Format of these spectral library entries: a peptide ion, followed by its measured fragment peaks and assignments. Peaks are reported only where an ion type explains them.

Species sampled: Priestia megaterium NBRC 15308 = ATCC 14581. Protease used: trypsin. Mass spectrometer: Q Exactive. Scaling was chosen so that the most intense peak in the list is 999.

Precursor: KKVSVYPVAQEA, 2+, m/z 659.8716
201.087 (999)(y2-18) 329.145 (418)(y3-18) 136.076 (359)(imm. Y) 268.165 (302)(PVA internal) 705.430 (267)(b6)
901.548 (173)(b8) 802.482 (172)(b7) 774.486 (164)(a7) 396.223 (162)(PVAQ internal) 257.197 (148)(b2)
542.366 (143)(b5) 101.071 (137)(imm. Q) 330.126 (125)(y3-17) 102.055 (115)(imm. E) 219.097 (115)(y2)
873.552 (105)(a8) 525.268 (88)(PVAQE internal) 356.264 (88)(b3) 338.255 (74)(b3-18)
Posterior probability: 0.99

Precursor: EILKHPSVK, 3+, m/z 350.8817
129.102 (999)(y1-18) 84.081 (758)(imm. K-17) 86.097 (625)(imm. L/I) 110.071 (481)(imm. H) 147.113 (318)(y1)
130.086 (273)(y1-17) 215.636 (268)(y4^2+) 333.213 (204)(y3) 430.265 (188)(y4) 215.139 (154)(a2)
84.045 (142)(imm. E-18) 246.181 (87)(y2) 549.314 (70)(y5-18) 102.055 (52)(a1) 412.256 (42)(y4-18)
567.325 (33)(y5) 315.204 (27)(y3-18) 603.359 (20)(b5-18) 787.448 (19)(b7-18) 228.170 (18)(y2-18)
225.123 (18)(b2-18) 101.108 (15)(imm. K)
Posterior probability: 0.99